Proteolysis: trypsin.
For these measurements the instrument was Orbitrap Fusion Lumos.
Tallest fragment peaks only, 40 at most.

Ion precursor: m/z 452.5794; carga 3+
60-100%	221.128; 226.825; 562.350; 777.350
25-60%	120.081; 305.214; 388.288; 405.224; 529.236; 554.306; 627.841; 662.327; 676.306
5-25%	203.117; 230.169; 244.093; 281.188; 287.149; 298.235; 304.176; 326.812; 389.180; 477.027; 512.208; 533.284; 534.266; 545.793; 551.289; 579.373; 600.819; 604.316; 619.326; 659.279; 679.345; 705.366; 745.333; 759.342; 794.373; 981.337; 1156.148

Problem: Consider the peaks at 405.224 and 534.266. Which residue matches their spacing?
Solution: The residue matching the gap of 129.042 is glutamate (E), residue mass 129.043.

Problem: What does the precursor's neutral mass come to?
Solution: Neutral mass = 3 × (m/z − 1.00728) = 1354.716 Da.

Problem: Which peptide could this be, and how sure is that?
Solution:
* TFREQDQK(tmtpro) (0.99)

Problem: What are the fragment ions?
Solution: 579.373 (y2), 554.306 (y6(2+)), 627.841 (y7(2+)), 405.224 (b3), 203.117 (b3(2+)), 534.266 (b4), 662.327 (b5), 777.350 (b6), 389.180 (b6(2+)), 562.350 (y2-NH3), 545.793 (y6-NH3(2+)), 619.326 (y7-NH3(2+)), 759.342 (b6-H2O), 221.128 (a2), 244.093 (int QD), 304.176 (int FR), 529.236 (int REQD), 120.081 (imm F), 305.214 (whole tag)